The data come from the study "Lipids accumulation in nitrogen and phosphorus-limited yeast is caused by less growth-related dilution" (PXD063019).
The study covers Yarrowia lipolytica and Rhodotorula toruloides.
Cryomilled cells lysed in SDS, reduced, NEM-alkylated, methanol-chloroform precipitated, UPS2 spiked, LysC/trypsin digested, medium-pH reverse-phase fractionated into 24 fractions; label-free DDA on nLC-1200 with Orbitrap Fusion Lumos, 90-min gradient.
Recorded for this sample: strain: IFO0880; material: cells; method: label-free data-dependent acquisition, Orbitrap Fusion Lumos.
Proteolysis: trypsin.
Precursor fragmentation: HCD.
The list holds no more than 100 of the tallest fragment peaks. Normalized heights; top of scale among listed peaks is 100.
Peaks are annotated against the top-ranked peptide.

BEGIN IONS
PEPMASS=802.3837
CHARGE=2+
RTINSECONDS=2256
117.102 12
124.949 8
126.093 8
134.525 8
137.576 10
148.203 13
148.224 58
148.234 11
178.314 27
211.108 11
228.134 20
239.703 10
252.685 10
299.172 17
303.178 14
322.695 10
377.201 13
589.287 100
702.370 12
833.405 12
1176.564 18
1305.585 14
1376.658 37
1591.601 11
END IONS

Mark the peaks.
377.201 y3, 589.287 y5, 702.370 y6, 833.405 y7, 1176.564 y10, 1305.585 y11, 1376.658 y12, 228.134 b2, 299.172 b3, 211.108 b2-NH3

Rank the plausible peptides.
VQAESQQMIPDTEK (near certain)

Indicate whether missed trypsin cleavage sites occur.
None.

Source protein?
Tubulin-specific chaperone A (FGENESH: predicted gene_10.319, A0A0K3CQY8, Rhodotorula toruloides), residues 55 to 68; it is shared, with other genes numbering 2.

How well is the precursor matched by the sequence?
The error is -1.9 ppm relative to the theoretical m/z of 802.3852.

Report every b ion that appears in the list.
b2 and b3.